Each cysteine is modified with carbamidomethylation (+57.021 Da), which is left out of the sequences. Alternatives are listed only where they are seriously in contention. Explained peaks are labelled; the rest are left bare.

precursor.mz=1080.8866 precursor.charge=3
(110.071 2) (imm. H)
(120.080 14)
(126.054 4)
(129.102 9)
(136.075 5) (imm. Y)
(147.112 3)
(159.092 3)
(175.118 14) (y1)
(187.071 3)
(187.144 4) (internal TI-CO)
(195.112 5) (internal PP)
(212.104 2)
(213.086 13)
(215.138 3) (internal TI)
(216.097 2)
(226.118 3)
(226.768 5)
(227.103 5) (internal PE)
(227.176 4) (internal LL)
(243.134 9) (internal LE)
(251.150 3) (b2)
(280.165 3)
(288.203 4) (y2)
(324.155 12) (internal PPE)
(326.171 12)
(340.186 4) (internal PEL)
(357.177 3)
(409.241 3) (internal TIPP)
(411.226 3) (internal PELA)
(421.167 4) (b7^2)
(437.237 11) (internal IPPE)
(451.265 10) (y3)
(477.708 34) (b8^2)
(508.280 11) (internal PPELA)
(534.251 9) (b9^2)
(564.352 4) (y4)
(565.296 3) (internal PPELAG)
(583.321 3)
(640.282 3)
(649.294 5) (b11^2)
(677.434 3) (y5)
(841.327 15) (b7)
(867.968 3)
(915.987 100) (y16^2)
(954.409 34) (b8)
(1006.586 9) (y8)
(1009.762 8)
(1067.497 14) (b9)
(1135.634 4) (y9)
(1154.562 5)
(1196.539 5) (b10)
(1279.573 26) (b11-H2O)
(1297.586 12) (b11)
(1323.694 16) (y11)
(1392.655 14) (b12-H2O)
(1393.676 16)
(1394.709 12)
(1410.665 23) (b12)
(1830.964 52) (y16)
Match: HLDCNSNLLETIPPELAGMESLELLYLR
Confidence: high, 99%
Could also be: none
Formula: C142H230N36O46S2 | Intensity explained: 79% | Bond coverage: 15 of 27 | Source protein: Leucine-rich repeat-containing protein 40 (LRRC40, Q9H9A6) | Residues: 224-251 | Species: Homo sapiens | Observed mass: 3239.638 Da

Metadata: The sample was prepared from Homo sapiens. Recorded for this sample: strain: HEK293T; material: cells; genotype: Flag empty vector; treatment: pull-down control (Flag empty vector); extract: anti-Flag immunoprecipitate. Proteolytic enzyme: trypsin. Spectra were acquired by HCD fragmentation; the instrument was Q Exactive.